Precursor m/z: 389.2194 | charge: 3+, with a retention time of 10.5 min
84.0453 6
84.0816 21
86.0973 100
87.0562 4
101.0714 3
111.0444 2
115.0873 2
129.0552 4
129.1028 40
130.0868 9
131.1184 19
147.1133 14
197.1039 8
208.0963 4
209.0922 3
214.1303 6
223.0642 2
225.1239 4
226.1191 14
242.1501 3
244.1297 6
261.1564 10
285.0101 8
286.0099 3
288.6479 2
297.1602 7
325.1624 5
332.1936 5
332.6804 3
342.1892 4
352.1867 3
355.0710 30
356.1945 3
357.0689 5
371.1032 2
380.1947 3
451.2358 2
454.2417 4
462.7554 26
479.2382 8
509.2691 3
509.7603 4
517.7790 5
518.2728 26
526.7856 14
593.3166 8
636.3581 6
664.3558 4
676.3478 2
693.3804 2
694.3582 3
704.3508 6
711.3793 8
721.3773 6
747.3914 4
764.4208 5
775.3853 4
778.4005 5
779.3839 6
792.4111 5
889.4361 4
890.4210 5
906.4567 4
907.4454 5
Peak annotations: 147.1133 y1 +K; 261.1564 y2 +N; 332.1936 y3 +A; 711.3793 y7; 356.1945 y7++; 462.7554 y9++ +GR; 526.7856 y10++ +Q; 242.1501 b2 +LQ; 129.1028 y1-H2O; 130.0868 y1-NH3; 244.1297 y2-NH3; 694.3582 y7-NH3; 454.2417 y9-NH3++; 518.2728 y10-NH3++; 225.1239 b2-NH3; 214.1303 GR internal; 226.1191 PQ internal; 342.1892 QGR internal; 380.1947 PGPQ internal; 84.0453 Imm-Q-NH3; 84.0816 Imm-K-NH3; 86.0973 Imm-L/I; 87.0562 Imm-N; 101.0714 Imm-Q
Candidates:
- LQGRPGPQANK: 99%
Modifications: none
Cleavages seen: 6 of 10
Species: Gibberella zeae
Measured neutral mass: 1164.636 Da
Residues the ladder does not order: G3-R4, P5-Q8

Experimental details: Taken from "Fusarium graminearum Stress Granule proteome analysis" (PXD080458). The sample was prepared from Fusarium graminearum. Conditions of this sample: extract: stress granule-enriched fraction. Protease for the digest: trypsin. Source instrument: Q Exactive.